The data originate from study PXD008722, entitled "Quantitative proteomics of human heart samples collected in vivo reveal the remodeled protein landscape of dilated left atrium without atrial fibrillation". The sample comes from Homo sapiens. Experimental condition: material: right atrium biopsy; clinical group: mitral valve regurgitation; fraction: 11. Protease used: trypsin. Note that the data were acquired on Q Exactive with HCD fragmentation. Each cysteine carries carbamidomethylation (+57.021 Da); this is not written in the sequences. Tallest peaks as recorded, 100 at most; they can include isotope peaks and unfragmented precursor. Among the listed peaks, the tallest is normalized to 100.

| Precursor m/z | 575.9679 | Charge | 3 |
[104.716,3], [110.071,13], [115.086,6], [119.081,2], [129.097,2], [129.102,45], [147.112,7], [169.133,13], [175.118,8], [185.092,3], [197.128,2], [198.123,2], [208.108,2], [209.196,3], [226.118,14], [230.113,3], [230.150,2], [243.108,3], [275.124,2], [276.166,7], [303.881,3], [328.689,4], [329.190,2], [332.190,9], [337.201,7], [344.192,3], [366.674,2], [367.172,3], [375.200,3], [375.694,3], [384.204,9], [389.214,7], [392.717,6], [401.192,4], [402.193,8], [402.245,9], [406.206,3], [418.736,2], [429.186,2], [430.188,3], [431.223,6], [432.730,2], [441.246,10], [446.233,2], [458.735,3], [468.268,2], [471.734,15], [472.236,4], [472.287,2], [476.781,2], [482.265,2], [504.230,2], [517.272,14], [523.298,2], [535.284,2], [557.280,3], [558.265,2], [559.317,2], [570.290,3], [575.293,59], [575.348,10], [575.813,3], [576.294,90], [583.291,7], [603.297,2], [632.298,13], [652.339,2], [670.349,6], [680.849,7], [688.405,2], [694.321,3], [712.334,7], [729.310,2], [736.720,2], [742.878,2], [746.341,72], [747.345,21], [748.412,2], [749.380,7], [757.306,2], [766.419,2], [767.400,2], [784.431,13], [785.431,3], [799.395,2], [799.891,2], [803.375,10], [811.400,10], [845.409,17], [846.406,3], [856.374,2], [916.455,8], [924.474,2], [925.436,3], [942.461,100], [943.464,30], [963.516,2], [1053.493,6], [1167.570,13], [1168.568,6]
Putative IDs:
1) KNTKSPQPVNDDNIR (confidence 99%)
Formula: C71H120N24O26; Monoisotopic mass: 1724.8806 Da; Intensity explained: 51%; Backbone bonds with an ion: 12 of 14; Precursor neutral mass: 1724.882 Da; Order not fixed by the main ion series: N2-T3, N13-I14
Fragment matches: y1 at 175.118 | y3 at 402.245 | y4 at 517.272 | y5 at 632.298 | y6 at 746.341 | y7 at 845.409 | y8 at 942.461 | y8++ at 471.734 | y10 at 1167.570 | y14++ at 799.395 | b3 at 344.192 | b4 at 472.287 | b5 at 559.317 | b6++ at 328.689 | b7 at 784.431 | b7++ at 392.717 | b8++ at 441.246 | y6-NH3 at 729.310 | y8-NH3 at 925.436 | y9-NH3 at 1053.493 | b2-NH3 at 226.118 | b7-H2O at 766.419 | b7-NH3 at 767.400 | b7-NH3++ at 384.204 | b8-NH3++ at 432.730 | b9-NH3 at 963.516 | b9-NH3++ at 482.265 | precursor-NH3+++ at 570.290 | int(PV-CO) at 169.133 | int(SP) at 185.092 | int(PV) at 197.128 | int(TK) at 230.150 | int(NTKS) at 431.223 | b6++ isotope at 329.190 | y8++ isotope at 472.236 | y6 isotope at 747.345 | b7 isotope at 785.431 | y14++ isotope at 799.891 | y7 isotope at 846.406 | y8 isotope at 943.464 | y10 isotope at 1168.568